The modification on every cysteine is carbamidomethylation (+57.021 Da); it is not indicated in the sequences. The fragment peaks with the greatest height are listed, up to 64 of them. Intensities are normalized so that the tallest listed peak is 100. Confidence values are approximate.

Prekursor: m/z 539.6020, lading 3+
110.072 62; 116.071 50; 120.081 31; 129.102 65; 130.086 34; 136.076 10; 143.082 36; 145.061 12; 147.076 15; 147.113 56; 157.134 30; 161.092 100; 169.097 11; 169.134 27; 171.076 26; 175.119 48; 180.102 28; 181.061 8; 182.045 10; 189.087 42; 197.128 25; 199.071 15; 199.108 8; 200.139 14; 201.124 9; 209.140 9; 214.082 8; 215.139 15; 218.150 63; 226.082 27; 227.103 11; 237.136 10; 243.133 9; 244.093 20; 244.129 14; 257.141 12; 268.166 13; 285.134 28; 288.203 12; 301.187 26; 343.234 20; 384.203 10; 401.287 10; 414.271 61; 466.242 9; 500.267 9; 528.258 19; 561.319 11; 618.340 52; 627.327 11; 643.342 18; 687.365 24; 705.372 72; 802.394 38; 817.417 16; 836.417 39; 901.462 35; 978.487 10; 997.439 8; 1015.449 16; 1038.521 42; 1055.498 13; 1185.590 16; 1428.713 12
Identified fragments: y1 +K at 147.113, y2 +A at 218.150, y4 +PV at 414.271, y7 +GSE at 687.365, y8 +D at 802.394, y9 +V at 901.462, y10 +H at 1038.521, y11 +F at 1185.590, y14 +SGV at 1428.713, b2 +TS at 189.087, y1-H2O at 129.102, y1-NH3 at 130.086, y2-H2O at 200.139, y2-NH3 at 201.124, b2-H2O at 171.076, a2 at 161.092, int(SG) at 145.061, int(PV-CO) at 169.134, int(PV) at 197.128, int(EP-CO) at 199.108, int(HV-CO) at 209.140, int(EP) at 227.103, int(HV) at 237.136, int(SGV) at 244.129, int(FH-CO) at 257.141, int(PVA) at 268.166, int(FH) at 285.134, int(VFH) at 384.203, imm. H at 110.072, imm. F at 120.081
Likeliest peptide: TSSGVFHVDGSEPVAK
Assignment confidence: 99%
Other contenders: none in contention
Formula: C70H109N19O25; Calculated monoisotopic mass: 1615.7842 Da; Precursor mass error: -0.0 ppm; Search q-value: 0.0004; Taxon: Spodoptera frugiperda

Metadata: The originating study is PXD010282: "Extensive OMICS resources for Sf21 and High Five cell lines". Organisms in this study: Spodoptera frugiperda and Trichoplusia ni. The proteins had been digested by trypsin. Processing: isotope clusters collapsed and converted to charge 1; other peaks left as measured.